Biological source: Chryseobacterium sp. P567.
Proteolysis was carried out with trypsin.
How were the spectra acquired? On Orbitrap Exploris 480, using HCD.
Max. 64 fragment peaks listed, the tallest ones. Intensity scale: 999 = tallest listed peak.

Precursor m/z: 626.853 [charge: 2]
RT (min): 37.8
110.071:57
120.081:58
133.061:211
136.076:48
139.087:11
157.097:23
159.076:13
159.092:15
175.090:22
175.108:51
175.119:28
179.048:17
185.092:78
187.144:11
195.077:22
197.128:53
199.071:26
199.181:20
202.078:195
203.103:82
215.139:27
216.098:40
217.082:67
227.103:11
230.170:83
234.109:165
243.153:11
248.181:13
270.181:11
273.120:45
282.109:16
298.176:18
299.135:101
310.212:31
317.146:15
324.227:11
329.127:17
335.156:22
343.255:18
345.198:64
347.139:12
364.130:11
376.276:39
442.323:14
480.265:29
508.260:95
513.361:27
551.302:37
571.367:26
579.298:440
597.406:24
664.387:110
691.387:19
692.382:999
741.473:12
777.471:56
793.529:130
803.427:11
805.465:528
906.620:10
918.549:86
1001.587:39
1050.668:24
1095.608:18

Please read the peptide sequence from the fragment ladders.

The precursor, m/z 626.853 with charge state 2+, has neutral mass 1251.691 Da.

Here is the y series, read from the C-terminus and starting from water plus a proton (19.018):
y1 133.061: +114.043 = N
y2 234.109: +101.048 = T
y3 335.156: +101.047 = T
Gap between the last y ion and the whole peptide (MH+): 917.54 = an unassigned stretch

b ladder from the N-terminus, baseline proton = 1.007:
b1 345.198: +344.191 = D with the terminal +229.16
b2 508.260: +163.062 = Y
b3 579.298: +71.038 = A
b4 692.382: +113.084 = L/I
b5 805.465: +113.083 = L/I
b6 918.549: +113.084 = L/I
Remaining mass between the last b ion and MH+ - H2O: 316.14 = a gap (could be C(+57.02) + R, in either order)

Matched peptide: (+229.16)-DYALILTTN. Calculated mass: 1251.691 Da. Note that the steps do not separate L from I.

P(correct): 99%
Peak assignments: 133.061: y(1), 136.076: imm. Y, 175.108: int. TT-CO, 185.092: int. TT-H2O, 187.144: int. LT-CO, 197.128: int. LT-H2O, 203.103: int. TT, 215.139: int. LT, 216.098: y(2)-H2O, 217.082: y(2)-NH3, 230.170: whole tag, 234.109: y(2), 317.146: y(3)-H2O, 335.156: y(3), 345.198: b(1), 480.265: a(2), 508.260: b(2), 551.302: a(3), 579.298: b(3), 664.387: a(4), 692.382: b(4), 777.471: a(5), 805.465: b(5), 918.549: b(6), 1001.587: b(7)-H2O